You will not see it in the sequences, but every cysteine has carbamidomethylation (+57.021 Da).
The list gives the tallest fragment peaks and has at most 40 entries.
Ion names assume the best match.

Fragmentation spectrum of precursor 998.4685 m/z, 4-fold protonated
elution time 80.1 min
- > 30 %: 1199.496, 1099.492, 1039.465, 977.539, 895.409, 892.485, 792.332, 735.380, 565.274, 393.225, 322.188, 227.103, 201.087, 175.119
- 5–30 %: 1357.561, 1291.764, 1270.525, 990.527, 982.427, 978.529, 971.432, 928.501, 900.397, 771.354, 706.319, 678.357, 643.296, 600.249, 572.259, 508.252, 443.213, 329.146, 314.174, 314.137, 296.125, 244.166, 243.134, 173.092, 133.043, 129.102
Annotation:
175.119  y1 +R
322.188  y2 +F
393.225  y3 +A
508.252  y4 +D
565.274  y5 +G
678.357  y6 +L
735.380  y7 +G
895.409  y8 +C
1039.465  y10 +GS
1199.496  y11 +C
600.249  y11^2
1270.525  y12 +A
1357.561  y13 +S
792.332  y15^2 +PE
201.087  b2 +AE
314.174  b3 +I
443.213  b4 +E
572.259  b5 +E
643.296  b6 +A
771.354  b7 +Q
900.397  b8 +E
971.432  b9 +A
1099.492  b10 +Q
173.092  a2
227.103  internal-PE
243.134  internal-EI
296.125  internal-PES-18
314.137  internal-PES
329.146  internal-EAQ
133.043  imm(C(cam))
Ranking:
- AEIEEAQEAQPETKLTLGQINNPESACGSCGLGDAFR | 99%
Mods: only the fixed ones
Monoisotopic mass: 3989.8371 Da
Error: +1.9 ppm
From protein: Anamorsin homolog (Mp_5g14280, A0AAF6BI97)
Protein positions: 271-307
Stretches of unproven order: A1-E2, P11-N22, P23-E24, G28-S29

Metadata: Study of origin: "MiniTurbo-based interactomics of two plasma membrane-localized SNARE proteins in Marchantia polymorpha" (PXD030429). Organism(s): Marchantia polymorpha. The digesting enzyme was trypsin. Data were collected with HCD fragmentation on Q Exactive.